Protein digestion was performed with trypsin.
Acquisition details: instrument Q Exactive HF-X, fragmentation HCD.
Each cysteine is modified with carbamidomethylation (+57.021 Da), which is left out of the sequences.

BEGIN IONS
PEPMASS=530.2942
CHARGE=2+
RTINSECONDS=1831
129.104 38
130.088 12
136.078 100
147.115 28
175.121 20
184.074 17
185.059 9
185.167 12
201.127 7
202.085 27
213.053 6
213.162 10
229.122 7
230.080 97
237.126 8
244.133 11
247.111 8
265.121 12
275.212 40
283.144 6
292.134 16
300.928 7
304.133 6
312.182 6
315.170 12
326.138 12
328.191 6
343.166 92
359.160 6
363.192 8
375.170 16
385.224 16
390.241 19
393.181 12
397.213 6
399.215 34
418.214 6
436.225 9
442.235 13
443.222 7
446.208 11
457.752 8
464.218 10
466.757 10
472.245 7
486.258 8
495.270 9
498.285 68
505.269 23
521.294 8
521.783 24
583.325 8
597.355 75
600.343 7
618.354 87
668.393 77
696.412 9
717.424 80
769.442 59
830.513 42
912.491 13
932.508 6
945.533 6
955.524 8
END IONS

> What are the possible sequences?
NDLVIDDKK [very high, 99%]

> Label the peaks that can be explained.
230.08 b2+; 343.17 b3+; 618.35 y5+; 717.42 y6+; 830.51 y7+; 275.21 y2+; 129.10 y1-H2O+; 147.12 y1+; 202.09 a2+; 521.78 precursor-NH3++; 505.27 y4+; 390.24 y3+; 442.24 b4+; 130.09 y1-NH3+; 326.14 b3-NH3+; 315.17 a3+; 185.17 int. LV-CO; 244.13 y4-H2O++; 213.16 int. LV; 521.29 precursor-H2O++; 229.12 int. DL; 201.13 int. DL-CO; 443.22 int. VIDD; 600.34 y5-H2O+; 472.25 int. IDDK; 359.16 int. DDK; 213.05 b2-NH3+; 328.19 int. DLV; 945.53 y8+
Probable second peptide in the scan: AGYTAVVSHR, charge 2, m/z 530.79; its peaks: 175.12 y1+; 292.13 b3+; 312.18 y2+; 393.18 b4+; 399.22 y3+; 464.22 b5+; 498.29 y4+; 597.36 y5+; 668.39 y6+; 769.44 y7+; 932.51 y8+